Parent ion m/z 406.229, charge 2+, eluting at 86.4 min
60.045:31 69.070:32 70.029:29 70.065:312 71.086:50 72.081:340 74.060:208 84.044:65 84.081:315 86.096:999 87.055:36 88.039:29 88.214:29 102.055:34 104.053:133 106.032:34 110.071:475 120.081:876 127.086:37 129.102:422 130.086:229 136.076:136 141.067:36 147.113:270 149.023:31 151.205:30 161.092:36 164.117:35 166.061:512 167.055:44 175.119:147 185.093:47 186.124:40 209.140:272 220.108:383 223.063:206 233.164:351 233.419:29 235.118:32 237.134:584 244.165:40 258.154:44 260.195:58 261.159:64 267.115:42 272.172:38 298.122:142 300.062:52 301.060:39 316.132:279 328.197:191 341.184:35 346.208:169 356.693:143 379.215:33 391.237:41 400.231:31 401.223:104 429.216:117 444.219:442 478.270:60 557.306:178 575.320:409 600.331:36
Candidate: VHPSMIK - high
PTMs: none
Calculated monoisotopic mass: 810.4422 Da
Explained intensity: 55%
Cleavages seen: 6 of 6
Observed mass: 810.443 Da
Labelled peaks: 86.096 imm. L/I, 237.134 b2, 110.071 imm. H, 129.102 y1-H2O, 575.320 y5, 72.081 imm. V, 84.081 imm. K-NH3, 70.065 imm. P, 316.132 int(PSM), 209.140 a2, 147.113 y1, 130.086 y1-NH3, 557.306 y5-H2O, 356.693 y6++, 298.122 int(PSM-H2O), 104.053 imm. M, 429.216 int(PSMI), 478.270 y4, 260.195 y2, 185.093 int(PS), 391.237 y3, 235.118 int(HP), 60.045 imm. S

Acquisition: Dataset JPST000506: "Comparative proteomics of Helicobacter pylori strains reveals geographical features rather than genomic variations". Recorded for this sample: organism: Helicobacter pylori. Protease: trypsin.